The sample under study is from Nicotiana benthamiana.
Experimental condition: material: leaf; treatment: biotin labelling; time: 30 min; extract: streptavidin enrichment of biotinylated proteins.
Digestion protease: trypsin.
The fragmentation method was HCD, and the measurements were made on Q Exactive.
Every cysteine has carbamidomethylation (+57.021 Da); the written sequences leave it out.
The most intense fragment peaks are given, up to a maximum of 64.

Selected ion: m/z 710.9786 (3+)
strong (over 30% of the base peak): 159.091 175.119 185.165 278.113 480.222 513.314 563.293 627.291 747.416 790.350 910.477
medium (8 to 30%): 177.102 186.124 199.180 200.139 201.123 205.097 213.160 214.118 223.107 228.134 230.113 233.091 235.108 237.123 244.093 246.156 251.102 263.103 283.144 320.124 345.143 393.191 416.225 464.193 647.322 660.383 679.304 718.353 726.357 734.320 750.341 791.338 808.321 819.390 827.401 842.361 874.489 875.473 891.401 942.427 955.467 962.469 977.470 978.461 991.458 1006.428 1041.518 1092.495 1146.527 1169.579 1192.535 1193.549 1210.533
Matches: {"YNWTGGEIGFDTYFSM[Oxidation]AR": 0.99}
Formula: C97H131N23O30S | Calculated monoisotopic mass: 2129.9153 Da | Error: -0.6 ppm | Neutral mass: 2129.914 Da
Identified fragments:
* 159.091 = immonium W
* 175.119 = y1
* 244.093 = internal GGE
* 246.156 = y2
* 278.113 = b2
* 320.124 = internal GFD
* 393.191 = y3
* 416.225 = y4-64
* 464.193 = b3
* 480.222 = y4
* 563.293 = y5-64
* 627.291 = y5
* 726.357 = y6-64
* 790.350 = y6
* 808.321 = b7
* 827.401 = y7-64
* 891.401 = y7
* 942.427 = y8-64
* 1006.428 = y8
* 1146.527 = y10-64